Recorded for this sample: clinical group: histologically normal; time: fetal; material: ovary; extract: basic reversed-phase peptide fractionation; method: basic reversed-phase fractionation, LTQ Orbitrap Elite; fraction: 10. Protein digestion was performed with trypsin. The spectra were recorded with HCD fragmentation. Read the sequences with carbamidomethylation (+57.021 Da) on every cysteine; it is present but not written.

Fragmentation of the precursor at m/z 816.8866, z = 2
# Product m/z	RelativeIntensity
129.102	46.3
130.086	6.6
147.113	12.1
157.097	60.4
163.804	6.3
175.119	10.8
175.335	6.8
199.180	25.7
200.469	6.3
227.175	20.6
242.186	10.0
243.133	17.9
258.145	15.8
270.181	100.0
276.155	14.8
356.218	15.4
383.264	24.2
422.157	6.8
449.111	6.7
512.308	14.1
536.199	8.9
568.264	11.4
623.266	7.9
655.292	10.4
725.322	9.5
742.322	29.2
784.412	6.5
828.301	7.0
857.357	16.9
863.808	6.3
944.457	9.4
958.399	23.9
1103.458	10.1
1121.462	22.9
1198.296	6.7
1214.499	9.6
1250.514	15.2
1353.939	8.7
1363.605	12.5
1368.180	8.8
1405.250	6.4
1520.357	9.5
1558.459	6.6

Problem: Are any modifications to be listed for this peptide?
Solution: Yes. To be listed: carbamylation on the N-terminus.

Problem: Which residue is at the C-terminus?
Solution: That is lysine (K).

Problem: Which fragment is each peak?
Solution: 129.102 [a1], 130.086 [y1-NH3], 147.113 [y1], 157.097 [b1], 199.180 [int LL-CO], 227.175 [int LL], 242.186 [a2], 243.133 [int LE], 258.145 [y2-H2O], 270.181 [b2], 276.155 [y2], 356.218 [int LLE], 383.264 [b3], 422.157 [int YEE], 512.308 [b4], 568.264 [y4], 655.292 [y5], 742.322 [y6], 857.357 [y7], 958.399 [y8], 1103.458 [y9-H2O], 1121.462 [y9], 1250.514 [y10]

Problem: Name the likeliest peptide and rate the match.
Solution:
1. (carb)-LLLEYTDSSYEEK (confidence 0.99)

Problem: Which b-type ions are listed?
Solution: b1, b2, b3 and b4.

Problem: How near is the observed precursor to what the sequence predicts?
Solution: Expected m/z 816.8856; deviation +1.2 ppm.